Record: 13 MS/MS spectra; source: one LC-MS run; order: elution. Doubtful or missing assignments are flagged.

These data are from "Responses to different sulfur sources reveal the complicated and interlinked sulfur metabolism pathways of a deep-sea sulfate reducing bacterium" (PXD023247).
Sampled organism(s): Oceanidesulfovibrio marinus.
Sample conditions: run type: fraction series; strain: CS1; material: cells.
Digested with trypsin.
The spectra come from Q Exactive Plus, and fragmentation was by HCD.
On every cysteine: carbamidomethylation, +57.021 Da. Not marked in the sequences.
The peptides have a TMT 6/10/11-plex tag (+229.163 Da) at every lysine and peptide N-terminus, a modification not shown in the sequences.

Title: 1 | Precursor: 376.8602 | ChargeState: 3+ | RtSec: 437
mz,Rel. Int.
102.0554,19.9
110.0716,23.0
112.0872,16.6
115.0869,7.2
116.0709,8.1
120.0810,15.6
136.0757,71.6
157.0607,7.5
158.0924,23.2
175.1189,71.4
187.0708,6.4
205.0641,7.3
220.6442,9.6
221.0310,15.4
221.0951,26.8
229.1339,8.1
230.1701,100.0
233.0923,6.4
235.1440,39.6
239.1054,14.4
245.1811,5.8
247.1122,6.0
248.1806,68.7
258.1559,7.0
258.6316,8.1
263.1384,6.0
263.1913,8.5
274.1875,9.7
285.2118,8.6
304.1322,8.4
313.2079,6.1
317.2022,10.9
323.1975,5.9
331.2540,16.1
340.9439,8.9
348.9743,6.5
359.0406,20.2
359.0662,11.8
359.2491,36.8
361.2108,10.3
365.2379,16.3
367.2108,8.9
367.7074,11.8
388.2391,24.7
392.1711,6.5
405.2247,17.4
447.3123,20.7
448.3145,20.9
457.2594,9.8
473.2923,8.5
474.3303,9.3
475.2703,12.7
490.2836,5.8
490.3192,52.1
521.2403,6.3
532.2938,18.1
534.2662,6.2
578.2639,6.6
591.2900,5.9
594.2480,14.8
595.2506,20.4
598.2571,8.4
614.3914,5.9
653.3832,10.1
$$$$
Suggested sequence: not identified

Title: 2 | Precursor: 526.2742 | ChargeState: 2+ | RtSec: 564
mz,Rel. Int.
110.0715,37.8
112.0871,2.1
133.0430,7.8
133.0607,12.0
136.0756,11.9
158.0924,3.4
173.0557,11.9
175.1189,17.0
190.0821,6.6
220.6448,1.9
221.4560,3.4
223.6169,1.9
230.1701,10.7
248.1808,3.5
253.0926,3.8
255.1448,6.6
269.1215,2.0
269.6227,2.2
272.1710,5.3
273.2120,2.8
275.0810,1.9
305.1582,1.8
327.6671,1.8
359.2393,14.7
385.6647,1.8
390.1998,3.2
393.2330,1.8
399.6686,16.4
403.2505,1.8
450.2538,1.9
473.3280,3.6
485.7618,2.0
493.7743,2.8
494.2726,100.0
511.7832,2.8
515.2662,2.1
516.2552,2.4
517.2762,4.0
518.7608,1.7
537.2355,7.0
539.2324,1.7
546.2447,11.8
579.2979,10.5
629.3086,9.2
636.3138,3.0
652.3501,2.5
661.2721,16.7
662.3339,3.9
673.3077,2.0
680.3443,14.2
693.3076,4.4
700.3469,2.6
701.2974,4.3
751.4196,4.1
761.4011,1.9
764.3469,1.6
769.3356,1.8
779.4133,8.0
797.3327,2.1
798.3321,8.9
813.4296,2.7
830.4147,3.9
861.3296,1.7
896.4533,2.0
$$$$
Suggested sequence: NSM(ox)DALR (prob. 40%)
Fragment ions:
ion	m/z
y1	175.1189
y3	359.2393
b4	693.3076
b5	764.3469
y1-NH3	158.0924
b4-CH4SO	629.3086
b5-CH4SO	700.3469
b6-CH4SO	813.4296
a2	403.2505
precursor-CH4SO^2+	494.2726
precursor-H2O^2+	517.2762
R-NH3 immonium	112.0871
tag ion	230.1701

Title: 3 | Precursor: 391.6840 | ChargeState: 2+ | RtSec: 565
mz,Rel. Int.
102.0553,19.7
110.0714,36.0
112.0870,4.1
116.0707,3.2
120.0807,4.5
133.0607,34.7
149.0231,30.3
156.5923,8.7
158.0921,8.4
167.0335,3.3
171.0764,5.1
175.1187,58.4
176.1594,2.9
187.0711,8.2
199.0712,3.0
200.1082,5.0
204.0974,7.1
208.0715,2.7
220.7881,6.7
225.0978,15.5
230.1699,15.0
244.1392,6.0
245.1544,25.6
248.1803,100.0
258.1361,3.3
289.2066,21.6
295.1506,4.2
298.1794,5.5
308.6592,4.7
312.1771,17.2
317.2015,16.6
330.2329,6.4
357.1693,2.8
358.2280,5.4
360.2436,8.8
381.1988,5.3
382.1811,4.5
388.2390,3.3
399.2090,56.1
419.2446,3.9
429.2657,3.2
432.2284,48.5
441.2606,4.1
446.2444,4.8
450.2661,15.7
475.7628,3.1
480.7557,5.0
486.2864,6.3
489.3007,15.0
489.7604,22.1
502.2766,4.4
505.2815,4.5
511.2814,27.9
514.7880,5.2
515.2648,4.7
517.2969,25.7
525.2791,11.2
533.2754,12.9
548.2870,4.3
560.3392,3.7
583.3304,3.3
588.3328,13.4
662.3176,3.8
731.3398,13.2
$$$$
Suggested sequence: no reliable match

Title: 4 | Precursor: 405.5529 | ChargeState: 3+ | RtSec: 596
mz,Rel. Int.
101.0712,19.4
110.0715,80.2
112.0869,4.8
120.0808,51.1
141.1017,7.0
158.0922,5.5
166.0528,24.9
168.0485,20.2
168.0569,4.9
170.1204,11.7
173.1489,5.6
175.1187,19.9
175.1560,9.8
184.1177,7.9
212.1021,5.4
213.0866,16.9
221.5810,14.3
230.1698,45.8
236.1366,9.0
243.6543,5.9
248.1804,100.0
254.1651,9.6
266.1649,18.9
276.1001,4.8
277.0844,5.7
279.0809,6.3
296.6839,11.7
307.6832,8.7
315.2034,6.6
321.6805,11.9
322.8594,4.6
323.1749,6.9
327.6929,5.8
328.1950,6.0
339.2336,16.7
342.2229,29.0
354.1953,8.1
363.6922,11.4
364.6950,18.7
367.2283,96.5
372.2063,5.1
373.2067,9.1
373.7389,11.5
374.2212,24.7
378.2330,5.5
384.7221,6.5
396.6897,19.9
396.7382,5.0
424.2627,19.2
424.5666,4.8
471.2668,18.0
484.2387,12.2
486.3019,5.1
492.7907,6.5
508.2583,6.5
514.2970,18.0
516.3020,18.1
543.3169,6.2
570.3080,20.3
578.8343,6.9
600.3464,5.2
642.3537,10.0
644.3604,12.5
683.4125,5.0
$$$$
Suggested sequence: not identified

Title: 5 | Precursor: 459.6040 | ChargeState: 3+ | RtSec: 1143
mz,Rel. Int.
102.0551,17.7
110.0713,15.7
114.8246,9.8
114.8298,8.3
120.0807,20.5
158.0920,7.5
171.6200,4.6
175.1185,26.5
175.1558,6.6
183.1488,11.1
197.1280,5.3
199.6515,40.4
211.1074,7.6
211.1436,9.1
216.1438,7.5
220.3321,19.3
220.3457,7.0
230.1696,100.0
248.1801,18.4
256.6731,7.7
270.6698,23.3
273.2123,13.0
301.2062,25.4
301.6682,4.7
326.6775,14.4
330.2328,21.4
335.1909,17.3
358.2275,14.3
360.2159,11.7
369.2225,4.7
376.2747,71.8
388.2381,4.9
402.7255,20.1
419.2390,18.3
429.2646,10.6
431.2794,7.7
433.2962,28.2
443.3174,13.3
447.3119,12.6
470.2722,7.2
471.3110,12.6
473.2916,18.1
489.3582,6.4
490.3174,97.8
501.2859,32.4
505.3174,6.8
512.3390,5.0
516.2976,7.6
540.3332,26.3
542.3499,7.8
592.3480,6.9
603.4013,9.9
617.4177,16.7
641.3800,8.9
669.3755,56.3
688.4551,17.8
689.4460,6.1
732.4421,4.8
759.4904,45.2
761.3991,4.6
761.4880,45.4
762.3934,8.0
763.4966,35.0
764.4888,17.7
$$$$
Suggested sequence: not identified

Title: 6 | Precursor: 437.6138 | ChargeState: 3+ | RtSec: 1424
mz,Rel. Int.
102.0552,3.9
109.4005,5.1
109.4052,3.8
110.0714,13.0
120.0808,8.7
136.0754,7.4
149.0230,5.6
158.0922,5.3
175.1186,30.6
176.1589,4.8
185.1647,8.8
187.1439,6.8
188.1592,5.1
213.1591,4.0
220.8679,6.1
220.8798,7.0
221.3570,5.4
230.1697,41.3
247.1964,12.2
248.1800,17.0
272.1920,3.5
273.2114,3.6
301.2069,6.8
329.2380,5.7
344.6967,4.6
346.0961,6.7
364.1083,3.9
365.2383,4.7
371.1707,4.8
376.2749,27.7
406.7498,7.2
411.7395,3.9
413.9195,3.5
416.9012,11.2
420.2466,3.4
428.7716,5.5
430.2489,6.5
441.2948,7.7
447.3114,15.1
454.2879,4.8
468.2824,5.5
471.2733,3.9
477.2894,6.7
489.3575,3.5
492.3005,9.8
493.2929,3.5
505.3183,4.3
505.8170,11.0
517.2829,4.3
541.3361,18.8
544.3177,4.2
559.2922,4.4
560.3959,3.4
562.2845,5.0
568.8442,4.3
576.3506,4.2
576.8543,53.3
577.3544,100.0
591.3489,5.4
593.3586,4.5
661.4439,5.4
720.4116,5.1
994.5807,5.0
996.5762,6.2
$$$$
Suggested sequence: unknown

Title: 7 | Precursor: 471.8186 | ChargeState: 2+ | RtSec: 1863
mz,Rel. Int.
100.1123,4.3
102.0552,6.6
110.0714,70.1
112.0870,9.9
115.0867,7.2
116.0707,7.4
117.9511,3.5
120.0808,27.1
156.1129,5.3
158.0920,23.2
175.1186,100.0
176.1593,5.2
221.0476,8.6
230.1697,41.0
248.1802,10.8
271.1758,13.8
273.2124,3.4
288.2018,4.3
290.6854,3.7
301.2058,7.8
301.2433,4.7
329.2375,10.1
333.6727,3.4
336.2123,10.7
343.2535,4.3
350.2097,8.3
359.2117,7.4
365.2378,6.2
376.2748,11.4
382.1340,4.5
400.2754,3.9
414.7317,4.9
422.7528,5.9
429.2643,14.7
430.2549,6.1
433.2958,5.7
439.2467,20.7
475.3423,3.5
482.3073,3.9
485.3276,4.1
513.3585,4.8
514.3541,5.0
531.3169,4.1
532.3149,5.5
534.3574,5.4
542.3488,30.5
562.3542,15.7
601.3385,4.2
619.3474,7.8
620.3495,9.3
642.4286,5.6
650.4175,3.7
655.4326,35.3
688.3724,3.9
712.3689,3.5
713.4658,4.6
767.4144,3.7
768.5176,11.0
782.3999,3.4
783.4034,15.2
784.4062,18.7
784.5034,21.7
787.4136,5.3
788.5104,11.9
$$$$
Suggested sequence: AIAGILR (prob. 60%)
Fragment ions:
ion	m/z
y1	175.1186
y2	288.2018
y6	642.4286
b1	301.2058
b3	485.3276
b4	542.3488
b5	655.4326
b6	768.5176
y1-NH3	158.0920
y2-NH3	271.1758
a1	273.2124
a4	514.3541
R-NH3 immonium	112.0870
tag ion	230.1697

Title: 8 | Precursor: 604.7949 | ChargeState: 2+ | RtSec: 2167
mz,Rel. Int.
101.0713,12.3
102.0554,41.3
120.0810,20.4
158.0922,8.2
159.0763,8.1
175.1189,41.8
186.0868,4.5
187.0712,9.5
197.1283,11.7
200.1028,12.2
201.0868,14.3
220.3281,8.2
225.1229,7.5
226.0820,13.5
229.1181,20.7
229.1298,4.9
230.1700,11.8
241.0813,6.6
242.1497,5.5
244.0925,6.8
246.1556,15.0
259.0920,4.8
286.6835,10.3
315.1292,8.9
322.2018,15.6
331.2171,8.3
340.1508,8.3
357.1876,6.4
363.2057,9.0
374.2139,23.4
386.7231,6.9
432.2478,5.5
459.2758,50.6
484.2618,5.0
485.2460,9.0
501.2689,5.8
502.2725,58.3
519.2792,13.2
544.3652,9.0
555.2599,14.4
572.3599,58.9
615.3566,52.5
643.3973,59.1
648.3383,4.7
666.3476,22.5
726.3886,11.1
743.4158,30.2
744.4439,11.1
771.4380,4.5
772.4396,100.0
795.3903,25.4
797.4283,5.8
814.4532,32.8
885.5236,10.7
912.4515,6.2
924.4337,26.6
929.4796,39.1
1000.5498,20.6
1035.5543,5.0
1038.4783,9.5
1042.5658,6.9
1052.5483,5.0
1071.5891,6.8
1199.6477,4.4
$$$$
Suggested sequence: none found
Part of the spectrum fits: TQLAEIDAQIQQAR/3 at m/z 605.34, with y1 175.1189, y2 246.1556, y3 374.2139, b2 459.2758, y4 502.2725, b3 572.3599, y5 615.3566, b4 643.3973, y6 743.4158, b5 772.4396, y7 814.4532, b6 885.5236, y8 929.4796, b7 1000.5498, y9 1042.5658, b8 1071.5891, b9 1199.6477

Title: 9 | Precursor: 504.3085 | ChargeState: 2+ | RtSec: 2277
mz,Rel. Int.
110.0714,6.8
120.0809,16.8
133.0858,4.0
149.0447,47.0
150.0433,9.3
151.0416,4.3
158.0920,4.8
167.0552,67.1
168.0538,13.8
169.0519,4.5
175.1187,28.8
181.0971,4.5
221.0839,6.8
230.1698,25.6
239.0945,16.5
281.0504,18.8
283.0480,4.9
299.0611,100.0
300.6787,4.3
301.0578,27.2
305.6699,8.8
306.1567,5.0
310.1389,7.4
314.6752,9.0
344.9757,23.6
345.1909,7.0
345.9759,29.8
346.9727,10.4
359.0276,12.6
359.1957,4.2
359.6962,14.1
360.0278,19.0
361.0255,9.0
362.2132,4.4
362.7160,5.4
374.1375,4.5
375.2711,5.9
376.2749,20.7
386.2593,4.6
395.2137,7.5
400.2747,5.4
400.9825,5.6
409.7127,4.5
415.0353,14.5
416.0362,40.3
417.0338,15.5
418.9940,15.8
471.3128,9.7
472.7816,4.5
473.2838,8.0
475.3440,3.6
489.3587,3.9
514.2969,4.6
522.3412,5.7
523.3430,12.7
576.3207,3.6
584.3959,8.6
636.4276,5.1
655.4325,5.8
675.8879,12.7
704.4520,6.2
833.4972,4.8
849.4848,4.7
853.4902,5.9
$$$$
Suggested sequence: none found

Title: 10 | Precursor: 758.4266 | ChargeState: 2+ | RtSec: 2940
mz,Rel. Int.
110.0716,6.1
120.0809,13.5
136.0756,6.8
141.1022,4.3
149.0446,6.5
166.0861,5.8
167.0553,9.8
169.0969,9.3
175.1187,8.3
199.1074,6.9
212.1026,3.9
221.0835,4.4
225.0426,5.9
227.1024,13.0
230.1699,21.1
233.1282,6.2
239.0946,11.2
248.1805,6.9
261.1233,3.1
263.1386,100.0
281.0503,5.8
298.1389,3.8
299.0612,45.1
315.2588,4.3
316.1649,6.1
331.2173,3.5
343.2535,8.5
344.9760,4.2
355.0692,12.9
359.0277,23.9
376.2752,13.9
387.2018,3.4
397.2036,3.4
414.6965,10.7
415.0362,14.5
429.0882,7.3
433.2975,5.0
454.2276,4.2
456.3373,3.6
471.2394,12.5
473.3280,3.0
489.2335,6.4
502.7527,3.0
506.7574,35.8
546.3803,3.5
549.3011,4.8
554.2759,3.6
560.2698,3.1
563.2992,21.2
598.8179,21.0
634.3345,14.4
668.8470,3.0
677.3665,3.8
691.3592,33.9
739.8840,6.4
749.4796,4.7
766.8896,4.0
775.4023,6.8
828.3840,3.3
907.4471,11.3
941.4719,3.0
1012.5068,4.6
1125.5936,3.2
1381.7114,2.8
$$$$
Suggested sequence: not identified

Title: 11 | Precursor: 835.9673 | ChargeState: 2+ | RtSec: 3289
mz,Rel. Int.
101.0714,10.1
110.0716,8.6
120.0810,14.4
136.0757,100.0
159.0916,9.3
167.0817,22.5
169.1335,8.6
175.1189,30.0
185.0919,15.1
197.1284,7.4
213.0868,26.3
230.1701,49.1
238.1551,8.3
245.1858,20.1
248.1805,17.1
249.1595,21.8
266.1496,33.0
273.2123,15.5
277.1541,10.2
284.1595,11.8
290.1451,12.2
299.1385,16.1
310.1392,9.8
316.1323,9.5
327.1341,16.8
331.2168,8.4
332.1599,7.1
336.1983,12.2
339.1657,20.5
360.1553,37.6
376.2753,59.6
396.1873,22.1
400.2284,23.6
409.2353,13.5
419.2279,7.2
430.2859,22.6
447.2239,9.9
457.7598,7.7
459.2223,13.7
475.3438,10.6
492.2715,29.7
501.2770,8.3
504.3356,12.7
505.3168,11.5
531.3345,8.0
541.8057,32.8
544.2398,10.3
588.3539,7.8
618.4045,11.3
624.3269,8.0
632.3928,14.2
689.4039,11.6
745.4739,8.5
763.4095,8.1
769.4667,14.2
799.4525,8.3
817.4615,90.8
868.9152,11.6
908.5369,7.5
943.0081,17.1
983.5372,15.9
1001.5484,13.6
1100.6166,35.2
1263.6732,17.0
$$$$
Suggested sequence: TSLGTQPSVYYII (prob. 98%)
Elemental formula: C75[13C]4H124N15[15N]O23
Precursor error: +4.2 ppm
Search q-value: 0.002
Order not fixed by the main ion series: S2-L3, P7-S8
Fragment ions:
ion	m/z
y2	245.1858
b1	331.2168
b3	531.3345
b4	588.3539
b5	689.4039
b6	817.4615
b8	1001.5484
b9	1100.6166
b10	1263.6732
b6-H2O	799.4525
b8-H2O	983.5372
int PSV-H2O	266.1496
int PSV	284.1595
int PSVY	447.2239
Q immonium	101.0714
Y immonium	136.0757
tag ion	230.1701

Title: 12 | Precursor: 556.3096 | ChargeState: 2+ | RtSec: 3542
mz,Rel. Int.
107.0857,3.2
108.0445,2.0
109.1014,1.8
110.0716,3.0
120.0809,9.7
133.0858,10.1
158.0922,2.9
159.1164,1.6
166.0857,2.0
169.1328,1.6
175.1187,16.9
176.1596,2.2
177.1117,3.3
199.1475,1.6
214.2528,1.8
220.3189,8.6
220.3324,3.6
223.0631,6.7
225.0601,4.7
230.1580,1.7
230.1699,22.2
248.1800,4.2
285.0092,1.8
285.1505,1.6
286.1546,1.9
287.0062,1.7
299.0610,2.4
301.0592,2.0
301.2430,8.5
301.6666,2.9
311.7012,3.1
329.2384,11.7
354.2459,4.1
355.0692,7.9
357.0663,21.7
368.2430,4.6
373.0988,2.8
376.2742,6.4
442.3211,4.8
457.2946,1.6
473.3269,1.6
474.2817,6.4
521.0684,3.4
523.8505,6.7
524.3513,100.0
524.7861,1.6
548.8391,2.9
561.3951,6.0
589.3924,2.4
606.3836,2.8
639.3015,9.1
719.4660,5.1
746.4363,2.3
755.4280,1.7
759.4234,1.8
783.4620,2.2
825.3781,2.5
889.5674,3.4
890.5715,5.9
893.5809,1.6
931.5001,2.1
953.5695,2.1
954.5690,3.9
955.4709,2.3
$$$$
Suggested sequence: not identified

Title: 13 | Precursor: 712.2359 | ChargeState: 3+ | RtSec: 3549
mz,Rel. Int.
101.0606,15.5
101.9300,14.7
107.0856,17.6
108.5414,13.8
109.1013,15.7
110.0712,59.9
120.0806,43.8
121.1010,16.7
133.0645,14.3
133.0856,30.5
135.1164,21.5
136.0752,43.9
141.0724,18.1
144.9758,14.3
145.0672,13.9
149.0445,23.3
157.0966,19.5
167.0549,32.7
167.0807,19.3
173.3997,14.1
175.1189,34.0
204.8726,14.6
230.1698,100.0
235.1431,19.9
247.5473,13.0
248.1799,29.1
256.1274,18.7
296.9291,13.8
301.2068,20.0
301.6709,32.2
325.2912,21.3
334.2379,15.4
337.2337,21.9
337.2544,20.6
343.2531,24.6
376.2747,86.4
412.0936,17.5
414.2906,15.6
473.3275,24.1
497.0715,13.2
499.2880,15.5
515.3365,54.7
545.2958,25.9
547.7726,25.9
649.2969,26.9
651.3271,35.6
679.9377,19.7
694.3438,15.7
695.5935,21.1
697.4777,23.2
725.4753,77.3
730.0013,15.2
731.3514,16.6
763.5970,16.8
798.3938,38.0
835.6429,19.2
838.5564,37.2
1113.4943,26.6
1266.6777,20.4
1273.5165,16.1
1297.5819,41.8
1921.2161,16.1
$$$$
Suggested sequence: no peptide assigned